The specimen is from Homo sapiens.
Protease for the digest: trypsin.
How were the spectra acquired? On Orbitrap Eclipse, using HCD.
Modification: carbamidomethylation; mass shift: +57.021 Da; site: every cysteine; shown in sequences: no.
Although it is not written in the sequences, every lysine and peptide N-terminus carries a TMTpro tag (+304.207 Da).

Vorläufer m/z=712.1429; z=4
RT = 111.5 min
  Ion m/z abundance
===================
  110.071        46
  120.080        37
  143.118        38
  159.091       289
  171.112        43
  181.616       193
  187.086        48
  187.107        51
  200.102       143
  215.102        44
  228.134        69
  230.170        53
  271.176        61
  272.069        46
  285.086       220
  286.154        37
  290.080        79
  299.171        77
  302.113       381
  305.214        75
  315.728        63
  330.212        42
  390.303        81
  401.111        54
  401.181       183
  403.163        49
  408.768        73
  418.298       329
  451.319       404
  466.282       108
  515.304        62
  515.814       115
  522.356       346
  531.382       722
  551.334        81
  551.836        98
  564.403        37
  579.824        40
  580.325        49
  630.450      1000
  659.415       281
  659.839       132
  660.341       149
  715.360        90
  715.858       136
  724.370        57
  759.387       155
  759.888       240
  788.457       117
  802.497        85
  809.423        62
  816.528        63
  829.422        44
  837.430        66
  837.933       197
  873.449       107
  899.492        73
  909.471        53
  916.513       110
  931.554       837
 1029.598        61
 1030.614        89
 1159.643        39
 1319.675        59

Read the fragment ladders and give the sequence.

The precursor at m/z 712.1429, charge 4+, has a neutral mass of 2844.542 Da.

y series from the C-terminal end, starting value H2O + H+ (19.018):
y1 451.319: +432.301 = K(+304.21)
y2 522.356: +71.037 = A
y3 659.415: +137.059 = H
y4 788.457: +129.042 = E
y5 916.513: +128.056 = Q
y6 1029.598: +113.085 = L/I
Last y ion to whole peptide (MH+): 1815.95 = unidentified residues

The b ions, taken from the N-terminus, build up from a proton (1.007):
b1 418.298: +417.291 = L/I with the terminal +304.21
b2 531.382: +113.084 = L/I
b3 630.450: +99.068 = V
b4 816.528: +186.078 = W
b5 931.554: +115.026 = D
b6 1030.614: +99.060 = V

From b 1030.614, y 1029.598 and the neutral mass: 786.35 = unidentified residues

The steps fix LLVWDV[786.35 Da]LQEHAK, where a mass stands for residues that they leave open. Leu and Ile weigh the same, so both are written L.

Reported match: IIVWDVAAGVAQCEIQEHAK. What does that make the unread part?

786.35 = AAGVAQC[+57.0215]E (calculated 786.333)
The whole peptide comes to 2844.545 Da, against 2844.542 measured.

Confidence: firm, 99%
Fragment ions: 110.071 = imm. H | 143.118 = int(VA-CO) | 159.091 = imm. W | 171.112 = int(VA) | 187.107 = int(DV-CO) | 200.102 = int(AQ) | 215.102 = int(DV) | 228.134 = int(AGV) | 272.069 = int(CE-H2O) | 286.154 = int(VW) | 290.080 = int(CE) | 299.171 = int(VAQ) | 302.113 = int(WD) | 305.214 = whole tag | 330.212 = y3++ | 390.303 = a1 | 401.181 = int(VWD) | 403.163 = int(CEI) | 418.298 = b1 | 451.319 = y1 | 515.304 = y6++ | 522.356 = y2 | 531.382 = b2 | 579.824 = y7++ | 580.325 = y7++ iso1 | 630.450 = b3 | 659.415 = y3 | 659.839 = y8++ | 660.341 = y8++ iso1 | 715.360 = y9-NH3++ | 715.858 = y9-NH3++ iso1 | 759.387 = y10++ | 759.888 = y10++ iso1 | 788.457 = y4 | 816.528 = b4 | 837.430 = y12++ | 899.492 = y5-NH3 | 916.513 = y5 | 931.554 = b5 | 1029.598 = y6 | 1030.614 = b6